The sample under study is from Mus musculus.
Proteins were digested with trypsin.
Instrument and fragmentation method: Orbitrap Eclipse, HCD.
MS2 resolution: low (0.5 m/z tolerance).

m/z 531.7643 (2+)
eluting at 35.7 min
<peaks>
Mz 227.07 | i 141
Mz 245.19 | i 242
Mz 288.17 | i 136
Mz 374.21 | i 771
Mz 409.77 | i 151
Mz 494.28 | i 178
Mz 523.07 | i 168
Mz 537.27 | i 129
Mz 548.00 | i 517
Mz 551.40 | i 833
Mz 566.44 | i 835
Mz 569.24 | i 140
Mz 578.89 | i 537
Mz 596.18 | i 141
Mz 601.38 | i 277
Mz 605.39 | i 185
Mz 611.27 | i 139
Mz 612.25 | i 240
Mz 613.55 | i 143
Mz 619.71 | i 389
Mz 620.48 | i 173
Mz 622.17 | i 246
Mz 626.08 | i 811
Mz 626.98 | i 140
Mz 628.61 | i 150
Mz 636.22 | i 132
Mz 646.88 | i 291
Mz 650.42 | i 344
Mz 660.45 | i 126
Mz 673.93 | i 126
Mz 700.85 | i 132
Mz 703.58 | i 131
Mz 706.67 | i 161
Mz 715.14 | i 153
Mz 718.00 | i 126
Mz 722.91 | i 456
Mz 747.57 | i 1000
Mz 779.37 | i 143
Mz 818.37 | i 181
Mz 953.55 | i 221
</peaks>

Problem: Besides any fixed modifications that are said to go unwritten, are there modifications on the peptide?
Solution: No, there is none to report.

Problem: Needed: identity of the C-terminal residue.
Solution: Q = glutamine.

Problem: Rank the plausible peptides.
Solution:
1) EDAPVGPHLQ (0.99)

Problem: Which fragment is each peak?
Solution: 227.07 is b2-H2O; 245.19 is b2; 288.17 is a3; 374.21 is y7++; 409.77 is y8++; 494.28 is y4 or b5-H2O; 523.07 is p-H2O++; 551.40 is y5; 569.24 is b6; 650.42 is y6; 747.57 is y7; 818.37 is y8

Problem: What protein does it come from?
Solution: Eukaryotic translation initiation factor 3 subunit A (Eif3a, P23116), residues 503 to 512.

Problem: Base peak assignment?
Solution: The ion y7 accounts for m/z 747.57: the last 7 residues (PVGPHLQ), charge 1+.